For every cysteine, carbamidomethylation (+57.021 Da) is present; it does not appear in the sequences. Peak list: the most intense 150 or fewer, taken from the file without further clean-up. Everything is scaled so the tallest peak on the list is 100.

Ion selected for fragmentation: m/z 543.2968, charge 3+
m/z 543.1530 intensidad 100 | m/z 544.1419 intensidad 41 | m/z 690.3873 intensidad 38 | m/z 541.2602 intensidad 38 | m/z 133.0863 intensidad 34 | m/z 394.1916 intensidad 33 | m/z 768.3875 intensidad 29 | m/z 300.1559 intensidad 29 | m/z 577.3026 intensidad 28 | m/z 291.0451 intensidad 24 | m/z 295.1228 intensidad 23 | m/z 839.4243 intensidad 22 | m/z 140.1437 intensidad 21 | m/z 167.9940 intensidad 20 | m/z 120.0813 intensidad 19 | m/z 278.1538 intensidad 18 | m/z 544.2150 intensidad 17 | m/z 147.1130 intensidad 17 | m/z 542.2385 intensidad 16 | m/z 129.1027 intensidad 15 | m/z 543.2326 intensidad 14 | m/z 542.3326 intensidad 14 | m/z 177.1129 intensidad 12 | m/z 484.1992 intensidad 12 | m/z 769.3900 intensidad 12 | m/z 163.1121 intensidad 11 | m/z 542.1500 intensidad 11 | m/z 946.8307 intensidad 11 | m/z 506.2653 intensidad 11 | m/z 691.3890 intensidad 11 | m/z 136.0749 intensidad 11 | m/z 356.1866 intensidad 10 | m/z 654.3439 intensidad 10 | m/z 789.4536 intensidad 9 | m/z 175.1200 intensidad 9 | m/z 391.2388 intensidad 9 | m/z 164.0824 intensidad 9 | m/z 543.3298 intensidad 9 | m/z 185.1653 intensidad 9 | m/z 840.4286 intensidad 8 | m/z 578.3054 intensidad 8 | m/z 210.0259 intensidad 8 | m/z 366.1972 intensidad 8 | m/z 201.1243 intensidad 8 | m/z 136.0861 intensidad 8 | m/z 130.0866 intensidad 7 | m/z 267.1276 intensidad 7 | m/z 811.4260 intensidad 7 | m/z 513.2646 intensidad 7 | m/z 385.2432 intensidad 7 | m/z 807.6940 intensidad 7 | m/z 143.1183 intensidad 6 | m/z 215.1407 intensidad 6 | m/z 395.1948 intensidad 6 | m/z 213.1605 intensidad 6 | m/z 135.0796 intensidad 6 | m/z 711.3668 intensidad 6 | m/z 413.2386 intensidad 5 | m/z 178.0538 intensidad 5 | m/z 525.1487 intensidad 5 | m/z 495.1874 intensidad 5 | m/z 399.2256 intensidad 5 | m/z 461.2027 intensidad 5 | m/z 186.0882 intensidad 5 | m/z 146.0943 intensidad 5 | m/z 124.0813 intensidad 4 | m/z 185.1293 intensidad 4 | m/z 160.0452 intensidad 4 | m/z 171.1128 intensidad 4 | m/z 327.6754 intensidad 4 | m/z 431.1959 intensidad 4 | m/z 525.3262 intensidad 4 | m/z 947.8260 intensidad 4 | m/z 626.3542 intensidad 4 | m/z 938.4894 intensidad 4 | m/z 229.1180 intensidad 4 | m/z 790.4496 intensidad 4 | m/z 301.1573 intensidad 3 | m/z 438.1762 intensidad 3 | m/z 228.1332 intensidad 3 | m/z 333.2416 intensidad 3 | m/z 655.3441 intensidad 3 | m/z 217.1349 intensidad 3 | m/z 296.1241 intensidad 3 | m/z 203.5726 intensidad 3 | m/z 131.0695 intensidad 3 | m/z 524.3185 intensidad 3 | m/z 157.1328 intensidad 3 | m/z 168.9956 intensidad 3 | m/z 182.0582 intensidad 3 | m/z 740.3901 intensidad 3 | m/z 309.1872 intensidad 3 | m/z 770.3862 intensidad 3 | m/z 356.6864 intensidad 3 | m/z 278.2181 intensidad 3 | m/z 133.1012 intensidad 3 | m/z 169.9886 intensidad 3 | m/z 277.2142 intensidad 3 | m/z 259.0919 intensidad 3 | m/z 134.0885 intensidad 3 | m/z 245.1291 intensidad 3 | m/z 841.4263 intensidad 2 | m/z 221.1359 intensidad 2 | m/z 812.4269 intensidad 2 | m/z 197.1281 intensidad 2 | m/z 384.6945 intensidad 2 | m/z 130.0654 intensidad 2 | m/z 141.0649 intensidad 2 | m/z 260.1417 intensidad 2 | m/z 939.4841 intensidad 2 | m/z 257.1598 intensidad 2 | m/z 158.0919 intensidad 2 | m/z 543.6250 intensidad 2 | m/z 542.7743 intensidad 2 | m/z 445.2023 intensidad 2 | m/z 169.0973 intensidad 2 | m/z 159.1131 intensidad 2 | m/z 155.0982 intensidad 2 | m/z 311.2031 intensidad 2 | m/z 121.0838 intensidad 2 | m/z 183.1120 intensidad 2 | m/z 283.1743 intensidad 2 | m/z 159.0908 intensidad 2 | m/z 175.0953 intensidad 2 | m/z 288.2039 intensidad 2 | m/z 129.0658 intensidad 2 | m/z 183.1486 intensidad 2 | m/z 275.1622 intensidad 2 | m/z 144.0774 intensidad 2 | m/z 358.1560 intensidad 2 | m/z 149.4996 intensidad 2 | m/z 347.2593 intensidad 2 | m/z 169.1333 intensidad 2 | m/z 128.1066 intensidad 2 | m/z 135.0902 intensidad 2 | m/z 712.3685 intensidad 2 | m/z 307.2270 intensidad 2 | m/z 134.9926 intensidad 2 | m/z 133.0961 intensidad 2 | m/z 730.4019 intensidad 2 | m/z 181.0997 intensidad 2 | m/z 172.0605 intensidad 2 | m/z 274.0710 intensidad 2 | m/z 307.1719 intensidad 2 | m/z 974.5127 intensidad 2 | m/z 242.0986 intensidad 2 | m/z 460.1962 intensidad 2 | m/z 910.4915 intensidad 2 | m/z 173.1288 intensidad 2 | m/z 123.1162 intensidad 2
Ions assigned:
690.3873: y6
541.2602: b4
394.1916: b3
768.3875: b7
300.1559: int. LAD
577.3026: y5
295.1228: b2
839.4243: b8
120.0813: Imm-F
278.1538: y2
147.1130: y1
129.1027: y1-18
769.3900: b7 iso1
506.2653: y4
691.3890: y6 iso1
356.1866: b6(2+)
654.3439: b5
789.4536: y7
391.2388: y3
164.0824: b1
185.1653: int. VL-28
840.4286: b8 iso1
578.3054: y5 iso1
366.1972: a3
201.1243: int. DI-28
136.0861: a1
130.0866: y1-17
267.1276: a2
811.4260: a8
513.2646: a4
143.1183: int. LG-28
395.1948: b3 iso1
213.1605: int. VL
711.3668: b6
413.2386: int. LADI
399.2256: int. VLAD
186.0882: int. GGA
185.1293: int. LA
171.1128: int. LG
327.6754: b5(2+)
431.1959: int. ADIM
626.3542: a5
938.4894: b9
229.1180: int. DI
301.1573: int. LAD iso1
228.1332: int. LGG
655.3441: b5 iso1
296.1241: b2 iso1
131.0695: y2-17(2+)
157.1328: int. LA-28
740.3901: a7
356.6864: b6(2+) iso1
841.4263: b8 iso2
812.4269: a8 iso1
384.6945: b7(2+)
260.1417: y2-18
121.0838: Imm-F iso1
129.0658: int. GA
712.3685: b6 iso1
Interpretation: (+26)-HMVFLGGAVLADIMK, 0.85
PTMs: an acetaldehyde adduct on the N-terminus; Calculated monoisotopic mass: 1626.8626 Da; Precursor error: +3.7 ppm; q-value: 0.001; Taxon: Homo sapiens; Observed mass: 1626.869 Da; Order not shown by the fragments: none

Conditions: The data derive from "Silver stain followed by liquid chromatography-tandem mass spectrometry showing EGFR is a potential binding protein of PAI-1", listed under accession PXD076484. Sample from Homo sapiens. Sample details: strain: Panc-1; material: pancreatic ductal adenocarcinoma cells; treatment: pull-down with bait Flag-PAI-1; extract: anti-Flag immunoprecipitate. The proteins had been digested by trypsin. Spectra were acquired by HCD fragmentation; the instrument was Q Exactive Plus.